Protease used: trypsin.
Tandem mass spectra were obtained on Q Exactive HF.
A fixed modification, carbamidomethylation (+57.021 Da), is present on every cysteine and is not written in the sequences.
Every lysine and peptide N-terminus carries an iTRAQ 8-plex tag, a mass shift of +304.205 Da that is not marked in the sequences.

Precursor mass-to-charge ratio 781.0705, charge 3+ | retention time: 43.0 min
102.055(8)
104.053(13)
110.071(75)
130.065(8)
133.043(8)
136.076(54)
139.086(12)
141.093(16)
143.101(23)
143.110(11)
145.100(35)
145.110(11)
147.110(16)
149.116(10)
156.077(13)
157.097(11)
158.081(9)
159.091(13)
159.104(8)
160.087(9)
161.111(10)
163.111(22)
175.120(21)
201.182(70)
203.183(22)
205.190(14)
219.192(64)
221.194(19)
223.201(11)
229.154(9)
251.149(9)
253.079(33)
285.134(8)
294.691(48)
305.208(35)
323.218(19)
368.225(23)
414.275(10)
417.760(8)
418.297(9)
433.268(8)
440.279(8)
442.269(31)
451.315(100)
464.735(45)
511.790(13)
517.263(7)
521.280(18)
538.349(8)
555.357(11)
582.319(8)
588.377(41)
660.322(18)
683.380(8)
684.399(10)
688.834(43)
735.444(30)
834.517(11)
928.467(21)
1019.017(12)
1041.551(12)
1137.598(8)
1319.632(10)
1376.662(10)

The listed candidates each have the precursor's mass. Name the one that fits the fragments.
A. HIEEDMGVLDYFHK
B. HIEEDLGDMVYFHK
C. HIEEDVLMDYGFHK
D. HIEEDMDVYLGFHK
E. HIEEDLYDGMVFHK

E, peptide HIEEDLYDGMVFHK. Number of matched b and y ions: 10 for A, 12 for B, 10 for C, 10 for D and 20 for E.

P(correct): 99%
Peaks accounted for:
102.055: E immonium
104.053: M immonium
110.071: H immonium
136.076: Y immonium
285.134: internal FH
294.691: y2++
368.225: y3++
414.275: a1
417.760: y4++
442.269: b1
451.315: y1
464.735: b5++
511.790: y6++
521.280: b6++
555.357: b2
588.377: y2
660.322: b8++
684.399: b3
688.834: b9++
735.444: y3
834.517: y4
928.467: b5
1041.551: b6
1137.598: y7
1319.632: b8
1376.662: b9